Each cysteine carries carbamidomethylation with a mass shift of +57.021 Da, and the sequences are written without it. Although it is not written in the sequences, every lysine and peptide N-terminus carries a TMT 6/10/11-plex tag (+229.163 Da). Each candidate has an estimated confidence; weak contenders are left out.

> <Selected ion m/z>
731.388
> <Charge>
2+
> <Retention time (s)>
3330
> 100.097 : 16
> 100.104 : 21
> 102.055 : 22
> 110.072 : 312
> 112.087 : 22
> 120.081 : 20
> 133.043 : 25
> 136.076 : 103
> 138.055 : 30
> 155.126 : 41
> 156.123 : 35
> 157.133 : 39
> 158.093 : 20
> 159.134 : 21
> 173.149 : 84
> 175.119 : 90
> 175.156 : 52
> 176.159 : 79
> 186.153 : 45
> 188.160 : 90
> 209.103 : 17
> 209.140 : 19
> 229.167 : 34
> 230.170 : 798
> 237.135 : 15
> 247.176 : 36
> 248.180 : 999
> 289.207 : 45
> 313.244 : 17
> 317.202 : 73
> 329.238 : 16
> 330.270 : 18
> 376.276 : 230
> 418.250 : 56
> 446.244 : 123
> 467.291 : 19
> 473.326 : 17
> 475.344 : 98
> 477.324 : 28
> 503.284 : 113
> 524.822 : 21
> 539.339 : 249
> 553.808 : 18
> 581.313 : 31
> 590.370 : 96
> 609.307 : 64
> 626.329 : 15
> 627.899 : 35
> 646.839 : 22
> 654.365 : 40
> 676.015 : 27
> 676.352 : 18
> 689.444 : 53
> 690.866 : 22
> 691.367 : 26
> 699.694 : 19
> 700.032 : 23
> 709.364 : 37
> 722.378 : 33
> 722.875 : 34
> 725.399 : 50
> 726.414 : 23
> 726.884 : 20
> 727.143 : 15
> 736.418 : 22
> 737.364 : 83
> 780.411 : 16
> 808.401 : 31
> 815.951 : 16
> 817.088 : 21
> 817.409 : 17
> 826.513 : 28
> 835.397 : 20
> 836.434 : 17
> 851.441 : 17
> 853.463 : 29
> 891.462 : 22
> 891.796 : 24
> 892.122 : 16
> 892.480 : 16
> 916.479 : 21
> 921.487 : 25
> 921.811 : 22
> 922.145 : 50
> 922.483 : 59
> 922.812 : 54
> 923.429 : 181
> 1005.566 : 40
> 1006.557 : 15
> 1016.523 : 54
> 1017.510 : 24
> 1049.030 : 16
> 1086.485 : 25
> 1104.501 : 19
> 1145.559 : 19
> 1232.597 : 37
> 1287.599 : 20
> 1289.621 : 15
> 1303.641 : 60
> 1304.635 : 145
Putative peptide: SEYQADYK
How sure: very strong, 99%
Could also be: none in contention
Modified residues: only the fixed ones | Chemical formula: C60[13C]8H102N12[15N]2O21 | Theoretical neutral mass: 1460.7553 Da | Intensity explained: 39% | Cleavages seen: 7 of 7 | Protein: Apolipoprotein B (APOB, E1BNR0) | Protein positions: 1597-1604 | Protein's organism: Bos taurus | Neutral mass: 1460.761 Da | Residues whose order the peaks leave open: none
Annotation:
  376.276 y1
  539.339 y2
  654.365 y3
  725.399 y4
  853.463 y5
  1016.523 y6
  1145.559 y7
  317.202 b1
  446.244 b2
  609.307 b3
  737.364 b4
  808.401 b5
  923.429 b6
  1086.485 b7
  836.434 y5-NH3
  289.207 a1
  418.250 a2
  581.313 a3
  780.411 a5
  722.378 parent-H2O++
  722.875 parent-NH3++
  102.055 E immonium
  136.076 Y immonium
  230.170 cleaved tag

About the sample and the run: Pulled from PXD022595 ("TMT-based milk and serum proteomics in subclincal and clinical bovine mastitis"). organism=Bos taurus. Naturally occurring bovine mastitis was studied by quantifying milk and serum proteome changes in healthy cows, cows with subclinical mastitis and cows with clinical mastitis. Samples from individual cows were TMT sixplex labelled together with a pooled internal standard and analysed by shotgun LC-MS/MS; these runs are the serum sets. Conditions of this sample: material: serum. The peptides come from proteins digested with trypsin. Source instrument: Q Exactive.